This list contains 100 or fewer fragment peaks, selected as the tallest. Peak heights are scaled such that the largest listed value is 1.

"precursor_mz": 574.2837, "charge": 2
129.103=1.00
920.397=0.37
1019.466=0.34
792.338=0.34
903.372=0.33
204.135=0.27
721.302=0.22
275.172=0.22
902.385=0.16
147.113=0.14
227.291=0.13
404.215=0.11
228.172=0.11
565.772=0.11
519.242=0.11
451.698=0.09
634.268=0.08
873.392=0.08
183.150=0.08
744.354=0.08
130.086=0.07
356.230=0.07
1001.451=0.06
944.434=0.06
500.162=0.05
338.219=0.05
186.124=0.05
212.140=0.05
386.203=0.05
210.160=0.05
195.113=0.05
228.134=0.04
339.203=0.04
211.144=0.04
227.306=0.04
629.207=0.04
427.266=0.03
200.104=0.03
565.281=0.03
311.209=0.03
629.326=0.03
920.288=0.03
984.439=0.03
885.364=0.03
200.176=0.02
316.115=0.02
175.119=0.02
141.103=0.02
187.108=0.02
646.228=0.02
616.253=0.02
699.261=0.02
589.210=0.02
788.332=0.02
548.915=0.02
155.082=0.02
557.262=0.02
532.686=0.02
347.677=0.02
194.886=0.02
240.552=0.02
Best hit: KVQASDDEAGK
Estimated probability: 99%
Chemical formula: C46H78N14O20 | Calculated mass: 1146.5517 Da | Matched intensity: 86% | Cleavages seen: 10 of 10 | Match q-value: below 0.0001 | Measured neutral mass: 1146.553 Da | Residues whose order the peaks leave open: none
Interpreted peaks:
y1-18: 129.103
y1-17: 130.086
y1: 147.113
y2-18: 186.124
y2-17: 187.108
internal QA: 200.104
a2: 200.176
y2: 204.135
b2-18: 210.160
b2-17: 211.144
internal VQ: 228.134
b2: 228.172
y3: 275.172
internal DEA: 316.115
b3-18: 338.219
b3-17: 339.203
b3: 356.230
y4-18: 386.203
y4: 404.215
b4: 427.266
y9-18^2+: 451.698
y5: 519.242
prec-18^2+: 565.281
prec-17^2+: 565.772
y6-18: 616.253
b6: 629.326
y6: 634.268
y7: 721.302
b7: 744.354
y8: 792.338
b8: 873.392
y9-18: 902.385
y9-17: 903.372
y9: 920.397
b9: 944.434
b10: 1001.451
y10: 1019.466

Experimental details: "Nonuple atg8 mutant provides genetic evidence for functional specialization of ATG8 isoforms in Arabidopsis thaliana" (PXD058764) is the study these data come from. The sample analysed here came from Arabidopsis thaliana. The sample: strain: Col-0; material: seedlings, 7-day-old; extract: streptavidin pull-down of biotinylated proteins, on-bead trypsin digest. enzyme=trypsin. Spectra from Orbitrap Exploris 480, fragmentation method HCD.